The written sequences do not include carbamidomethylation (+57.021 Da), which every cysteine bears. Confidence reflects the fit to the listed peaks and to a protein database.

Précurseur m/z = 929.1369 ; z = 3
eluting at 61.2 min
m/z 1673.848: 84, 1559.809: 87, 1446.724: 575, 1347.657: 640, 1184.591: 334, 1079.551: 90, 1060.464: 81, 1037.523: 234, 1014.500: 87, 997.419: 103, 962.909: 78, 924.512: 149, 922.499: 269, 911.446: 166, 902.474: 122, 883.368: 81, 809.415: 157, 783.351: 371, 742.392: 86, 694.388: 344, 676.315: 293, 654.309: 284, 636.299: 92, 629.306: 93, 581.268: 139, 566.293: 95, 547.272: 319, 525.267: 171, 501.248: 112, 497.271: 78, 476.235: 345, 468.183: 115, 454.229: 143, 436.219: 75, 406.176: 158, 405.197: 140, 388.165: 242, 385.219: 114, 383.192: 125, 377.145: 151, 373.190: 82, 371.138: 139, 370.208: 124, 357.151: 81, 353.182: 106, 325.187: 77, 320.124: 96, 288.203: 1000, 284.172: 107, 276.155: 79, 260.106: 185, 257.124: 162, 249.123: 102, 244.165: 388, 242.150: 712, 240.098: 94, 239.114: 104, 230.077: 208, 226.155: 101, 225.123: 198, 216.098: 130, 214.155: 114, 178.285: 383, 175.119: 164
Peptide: LQMQQLQQNNIVYFDLDKYDIR
Probability correct: 99%
Calculated mass: 2784.3905 Da
Precursor error: -0.6 ppm
Bond coverage: 17 of 21
Ion assignments: y2 (288.20), b2 (242.15), y10 (1347.66), y11 (1446.72), y5 (694.39), y9 (1184.59), y7 (922.50), internal QMQ (388.17), y8 (1037.52), b2-NH3 (225.12), internal QM (260.11), y1 (175.12), internal QQ (257.12), y6 (809.42), internal QQL (370.21), y3-H2O (385.22), a2 (214.16), b4 (501.25), y4 (566.29), b5 (629.31), y12 (1559.81), b6 (742.39), y13 (1673.85), b3 (373.19), internal QNN (357.15)

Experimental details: The sample derives from Escherichia coli. The sample: run type: fraction series; strain: K12; material: affinity pull-down eluate from cell lysate; genotype: SPA-tagged yacL; treatment: anti-FLAG pull-down, bait YacL; extract: sulfo-SDA crosslinked tryptic peptides, peptide size exclusion fraction; fraction: SEC fraction 08. Proteins were cut into peptides with trypsin. The data come from Orbitrap Fusion Lumos.